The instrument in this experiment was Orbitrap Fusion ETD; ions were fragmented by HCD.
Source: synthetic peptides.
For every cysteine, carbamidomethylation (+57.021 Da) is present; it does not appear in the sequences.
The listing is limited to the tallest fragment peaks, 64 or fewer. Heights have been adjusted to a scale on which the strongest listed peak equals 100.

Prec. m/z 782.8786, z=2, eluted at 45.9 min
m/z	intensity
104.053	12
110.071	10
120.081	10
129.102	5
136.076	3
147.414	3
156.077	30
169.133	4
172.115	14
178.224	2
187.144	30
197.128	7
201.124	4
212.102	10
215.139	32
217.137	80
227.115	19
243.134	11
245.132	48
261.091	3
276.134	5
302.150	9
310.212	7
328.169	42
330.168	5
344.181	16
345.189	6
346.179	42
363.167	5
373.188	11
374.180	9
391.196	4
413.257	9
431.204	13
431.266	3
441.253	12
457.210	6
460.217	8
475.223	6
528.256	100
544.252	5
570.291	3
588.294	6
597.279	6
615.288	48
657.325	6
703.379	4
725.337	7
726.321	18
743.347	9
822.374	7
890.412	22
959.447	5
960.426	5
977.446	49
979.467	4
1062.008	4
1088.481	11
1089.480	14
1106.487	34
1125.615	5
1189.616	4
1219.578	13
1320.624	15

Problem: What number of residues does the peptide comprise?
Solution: 14 amino acid residues.

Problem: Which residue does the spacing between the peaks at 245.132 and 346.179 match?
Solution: gap=101.047; residue=threonine (T); residue mass=101.048

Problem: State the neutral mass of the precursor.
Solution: Neutral mass: 1563.743 Da; formula: (m/z − 1.00728) × 2.

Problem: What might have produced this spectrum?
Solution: MLTLESFQSPGFAH - confident, 99%

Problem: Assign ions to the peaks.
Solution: 156.077 [y1+] | 227.115 [y2+] | 374.180 [y3+] | 431.204 [y4+] | 528.256 [y5+] | 615.288 [y6+] | 743.347 [y7+] | 890.412 [y8+] | 977.446 [y9+] | 1106.487 [y10+] | 1219.578 [y11+] | 1320.624 [y12+] | 245.132 [b2+] | 346.179 [b3+] | 597.279 [y6-H2O+] | 725.337 [y7-H2O+] | 726.321 [y7-NH3+] | 960.426 [y9-NH3+] | 1088.481 [y10-H2O+] | 328.169 [b3-H2O+] | 441.253 [b4-H2O+] | 570.291 [b5-H2O+] | 657.325 [b6-H2O+] | 217.137 [a2+] | 187.144 [int(LT-CO)] | 197.128 [int(LT-H2O)] | 215.139 [int(LT)] | 243.134 [int(LE)] | 276.134 [int(FQ)] | 302.150 [int(PGF)] | 330.168 [int(LES)] | 344.181 [int(TLE)] | 363.167 [int(SFQ)] | 373.188 [int(PGFA)] | 460.217 [int(FQSP)] | 104.053 [imm M] | 110.071 [imm H] | 120.081 [imm F] | 345.189 [int(TLE) M+1] | 1089.480 [y10-H2O+ M+1]